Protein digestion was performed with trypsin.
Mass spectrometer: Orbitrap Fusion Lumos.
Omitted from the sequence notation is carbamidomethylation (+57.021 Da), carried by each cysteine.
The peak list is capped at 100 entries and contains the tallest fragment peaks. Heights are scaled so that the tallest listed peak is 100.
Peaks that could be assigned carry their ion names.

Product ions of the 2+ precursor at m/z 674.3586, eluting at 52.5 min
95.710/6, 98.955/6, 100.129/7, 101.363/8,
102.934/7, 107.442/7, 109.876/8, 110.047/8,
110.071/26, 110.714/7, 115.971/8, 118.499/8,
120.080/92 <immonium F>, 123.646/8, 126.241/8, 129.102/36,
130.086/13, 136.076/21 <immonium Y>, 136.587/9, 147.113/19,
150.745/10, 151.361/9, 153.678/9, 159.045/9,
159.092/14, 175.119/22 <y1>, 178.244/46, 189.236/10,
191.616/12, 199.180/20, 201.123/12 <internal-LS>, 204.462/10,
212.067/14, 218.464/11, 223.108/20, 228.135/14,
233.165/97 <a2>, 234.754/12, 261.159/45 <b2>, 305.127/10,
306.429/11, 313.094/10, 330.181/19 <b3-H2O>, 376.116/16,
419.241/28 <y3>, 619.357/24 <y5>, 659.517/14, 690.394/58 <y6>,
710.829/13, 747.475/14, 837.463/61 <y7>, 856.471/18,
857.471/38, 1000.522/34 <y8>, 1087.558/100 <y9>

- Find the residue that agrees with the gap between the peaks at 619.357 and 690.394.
  That is a gap of 71.037, so it matches alanine (A) (residue mass 71.037).

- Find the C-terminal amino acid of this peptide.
  R, arginine.

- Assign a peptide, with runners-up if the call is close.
  FLSYFASLPFR 0.99

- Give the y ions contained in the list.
  y1, y3, y5, y6, y7, y8 and y9.

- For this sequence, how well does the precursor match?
  Error +0.3 ppm vs. calculated m/z 674.3584.

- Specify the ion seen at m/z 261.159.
  m/z 261.159 is assigned as b2, that is, the first 2 residues (FL), charge 1+.

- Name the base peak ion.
  That peak, m/z 1087.558, is y9: the last 9 residues (SYFASLPFR), charge 1+.